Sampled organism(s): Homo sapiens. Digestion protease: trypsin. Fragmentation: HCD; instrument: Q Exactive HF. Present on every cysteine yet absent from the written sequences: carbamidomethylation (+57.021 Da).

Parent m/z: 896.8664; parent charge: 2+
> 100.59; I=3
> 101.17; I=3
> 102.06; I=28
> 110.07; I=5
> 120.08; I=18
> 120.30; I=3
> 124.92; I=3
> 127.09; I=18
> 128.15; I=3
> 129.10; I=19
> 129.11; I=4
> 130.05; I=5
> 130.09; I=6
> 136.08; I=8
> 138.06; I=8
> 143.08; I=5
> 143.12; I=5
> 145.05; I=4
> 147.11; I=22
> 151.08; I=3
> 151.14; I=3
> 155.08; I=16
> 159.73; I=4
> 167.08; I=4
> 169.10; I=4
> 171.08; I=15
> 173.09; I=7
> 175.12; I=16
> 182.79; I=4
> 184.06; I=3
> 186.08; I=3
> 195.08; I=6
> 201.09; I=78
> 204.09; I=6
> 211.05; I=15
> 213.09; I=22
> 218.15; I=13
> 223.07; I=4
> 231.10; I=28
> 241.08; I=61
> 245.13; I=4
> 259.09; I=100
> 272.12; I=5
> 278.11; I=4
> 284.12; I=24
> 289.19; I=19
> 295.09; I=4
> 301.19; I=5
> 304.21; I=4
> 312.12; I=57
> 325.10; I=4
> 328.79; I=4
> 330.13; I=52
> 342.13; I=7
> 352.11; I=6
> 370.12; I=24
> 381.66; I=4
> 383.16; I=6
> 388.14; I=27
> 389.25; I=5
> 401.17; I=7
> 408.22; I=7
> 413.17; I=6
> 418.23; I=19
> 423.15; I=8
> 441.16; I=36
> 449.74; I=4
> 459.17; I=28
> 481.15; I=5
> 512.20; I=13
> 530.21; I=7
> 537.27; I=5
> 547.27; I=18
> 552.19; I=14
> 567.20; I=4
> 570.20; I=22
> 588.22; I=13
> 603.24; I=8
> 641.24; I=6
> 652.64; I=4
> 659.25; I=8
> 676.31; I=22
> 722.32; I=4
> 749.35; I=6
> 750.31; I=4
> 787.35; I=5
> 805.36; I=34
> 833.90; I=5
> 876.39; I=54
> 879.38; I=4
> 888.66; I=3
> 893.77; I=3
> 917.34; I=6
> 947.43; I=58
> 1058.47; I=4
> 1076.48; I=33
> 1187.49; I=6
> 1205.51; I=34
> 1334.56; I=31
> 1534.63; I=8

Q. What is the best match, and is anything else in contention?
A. EEAEEEEAAEEEEAAK (prob. 99%)

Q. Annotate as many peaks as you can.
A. a1 (102.06), y1-18 (129.10), y1-17 (130.09), internal-AA (143.08), y1 (147.11), internal-EA-28 (173.09), internal-EA (201.09), y2 (218.15), a2 (231.10), b2-18 (241.08), b2 (259.09), internal-EAA (272.12), y3 (289.19), b3-18 (312.12), b3 (330.13), internal-EEE-18 (370.12), internal-EEE (388.14), internal-EEAA (401.17), y4 (418.23), b4-18 (441.16), b4 (459.17), y5 (547.27), b5-18 (570.20), b5 (588.22), y6 (676.31), y7-18 (787.35), y7 (805.36), y8 (876.39), b8 (917.34), y9 (947.43), y10-18 (1058.47), y10 (1076.48), y11 (1205.51), y12 (1334.56), y14 (1534.63)

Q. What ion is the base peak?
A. The ion b2 accounts for m/z 259.09: the first 2 residues (EE), charge 1+.

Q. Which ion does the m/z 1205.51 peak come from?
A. Peak at m/z 1205.51, assigned y11: the last 11 residues (EEAAEEEEAAK), charge 1+.

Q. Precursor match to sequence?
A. We calculate m/z 896.8658, so the error is +0.7 ppm.

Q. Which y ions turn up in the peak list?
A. y1, y2, y3, y4, y5, y6, y7, y8, y9, y10, y11, y12 and y14.